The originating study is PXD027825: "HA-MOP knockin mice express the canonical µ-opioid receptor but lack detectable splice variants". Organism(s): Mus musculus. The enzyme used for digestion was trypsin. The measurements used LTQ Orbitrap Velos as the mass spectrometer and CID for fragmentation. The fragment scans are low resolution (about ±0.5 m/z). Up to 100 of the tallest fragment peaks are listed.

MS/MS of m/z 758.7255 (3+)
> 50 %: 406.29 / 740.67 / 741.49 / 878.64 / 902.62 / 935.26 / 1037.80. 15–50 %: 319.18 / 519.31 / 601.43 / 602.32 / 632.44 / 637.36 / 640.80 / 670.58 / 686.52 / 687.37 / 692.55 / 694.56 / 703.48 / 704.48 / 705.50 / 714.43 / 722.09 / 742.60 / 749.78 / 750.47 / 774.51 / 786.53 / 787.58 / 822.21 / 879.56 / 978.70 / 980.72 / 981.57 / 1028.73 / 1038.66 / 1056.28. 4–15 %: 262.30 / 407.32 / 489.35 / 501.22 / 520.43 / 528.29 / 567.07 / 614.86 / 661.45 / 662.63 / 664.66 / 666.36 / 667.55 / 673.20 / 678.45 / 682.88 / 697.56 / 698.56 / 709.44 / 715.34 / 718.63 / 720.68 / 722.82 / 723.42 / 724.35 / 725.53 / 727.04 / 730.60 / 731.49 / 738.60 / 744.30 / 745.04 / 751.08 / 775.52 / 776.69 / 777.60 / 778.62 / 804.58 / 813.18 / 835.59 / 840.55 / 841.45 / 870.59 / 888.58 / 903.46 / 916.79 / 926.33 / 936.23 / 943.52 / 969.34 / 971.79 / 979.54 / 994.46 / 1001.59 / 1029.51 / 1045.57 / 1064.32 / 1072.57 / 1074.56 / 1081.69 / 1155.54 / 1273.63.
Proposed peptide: SINPDE[+14.0157]AVAYGAAVQAAILSGDK
Estimated confidence: 65%
Alternative assignments: SINPD[+14.0157]EAVAYGAAVQAAILSGDK (confidence 20%)
Too few site-determining ions to place the modification firmly.
Source protein: Heat shock cognate 71 kDa protein (Hspa8, P63017)
Protein positions: 362-384
Fragment annotation for the leading candidate:
y2: 262.30
y3: 319.18
y4: 406.29
y4 isotope: 407.32
y5: 519.31
y5 isotope: 520.43
y6: 632.44
b13^2+: 637.36
y7: 703.48
b7-H2O: 723.42
b7-NH3: 724.35
b15^2+: 751.08
y8: 774.51
y8 isotope: 775.52
b16^2+: 786.53
b17^2+: 822.21
b8: 840.55
b18^2+: 878.64
y9: 902.62
y9 isotope: 903.46
b19^2+: 935.26
y20-H2O^2+: 971.79
b20^2+: 978.70
y20^2+: 980.72
y10: 1001.59
y21^2+: 1037.80
b10: 1074.56
b13: 1273.63